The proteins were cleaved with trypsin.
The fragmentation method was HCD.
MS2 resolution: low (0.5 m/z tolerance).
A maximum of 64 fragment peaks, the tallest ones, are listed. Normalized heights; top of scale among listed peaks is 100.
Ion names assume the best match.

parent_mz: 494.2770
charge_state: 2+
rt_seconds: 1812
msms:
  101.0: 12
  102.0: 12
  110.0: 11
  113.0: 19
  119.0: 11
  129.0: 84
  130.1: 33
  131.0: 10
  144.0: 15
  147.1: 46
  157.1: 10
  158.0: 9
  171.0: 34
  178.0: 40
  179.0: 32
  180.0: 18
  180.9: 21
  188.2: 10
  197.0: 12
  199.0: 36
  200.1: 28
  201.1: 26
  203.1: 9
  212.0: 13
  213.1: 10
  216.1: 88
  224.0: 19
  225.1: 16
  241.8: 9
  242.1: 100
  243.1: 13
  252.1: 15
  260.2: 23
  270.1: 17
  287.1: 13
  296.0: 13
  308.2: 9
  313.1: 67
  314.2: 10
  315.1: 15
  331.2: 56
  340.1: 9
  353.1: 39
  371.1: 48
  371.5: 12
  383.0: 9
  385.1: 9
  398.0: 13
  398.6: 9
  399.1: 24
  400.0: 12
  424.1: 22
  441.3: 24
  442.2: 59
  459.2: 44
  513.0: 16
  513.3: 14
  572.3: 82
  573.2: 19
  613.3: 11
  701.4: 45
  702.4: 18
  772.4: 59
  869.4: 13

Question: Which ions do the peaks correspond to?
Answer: 129.0 is y1-H2O+; 147.1 is y1+; 188.2 is a2+; 199.0 is b2-NH3+; 216.1 is b2+; 242.1 is y2-H2O+; 260.2 is y2+; 270.1 is b3-NH3+; 287.1 is b3+; 313.1 is y3-H2O+; 331.2 is y3+; 398.0 is b4-H2O+; 399.1 is b4-NH3+; 459.2 is y4+; 572.3 is y5+; 573.2 is y5+ M+1; 701.4 is y6+; 702.4 is y6+ M+1; 772.4 is y7+

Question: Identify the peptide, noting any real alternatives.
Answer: TNAEIQAIK
Conf.: 99%

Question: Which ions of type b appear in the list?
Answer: b2 and b3.